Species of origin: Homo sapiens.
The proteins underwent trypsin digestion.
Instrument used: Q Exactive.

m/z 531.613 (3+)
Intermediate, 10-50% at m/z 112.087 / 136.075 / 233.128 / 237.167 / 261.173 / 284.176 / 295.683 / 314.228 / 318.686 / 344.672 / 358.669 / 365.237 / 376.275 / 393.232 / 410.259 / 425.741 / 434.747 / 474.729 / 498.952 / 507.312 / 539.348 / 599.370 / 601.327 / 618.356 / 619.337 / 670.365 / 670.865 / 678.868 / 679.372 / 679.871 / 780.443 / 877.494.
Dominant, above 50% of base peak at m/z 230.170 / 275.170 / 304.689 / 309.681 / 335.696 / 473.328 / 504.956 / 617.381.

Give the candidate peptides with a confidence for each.
[TMT6plex]-YRS[Phospho]PYSGPK[TMT6plex]
Assignment confidence: 0.99

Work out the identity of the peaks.
112.09 (imm. R-NH3), 136.08 (imm. Y), 230.17 (cleaved tag), 237.17 (y2 2+), 275.17 (b2 2+), 309.68 (b3-H3PO4 2+), 358.67 (b3 2+), 365.24 (a1), 376.28 (y1), 393.23 (b1), 473.33 (y2), 498.95 (p-H3PO4 3+), 599.37 (y4-H2O), 617.38 (y4), 618.36 (b3-H3PO4), 780.44 (y5), 877.49 (y6)

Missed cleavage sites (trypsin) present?
Yes, 1: after R2.

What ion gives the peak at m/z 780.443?
The ion at m/z 780.443 is y5, corresponding to the last 5 residues (YSGPK), charge 1+.

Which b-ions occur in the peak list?
b1, b2 and b3.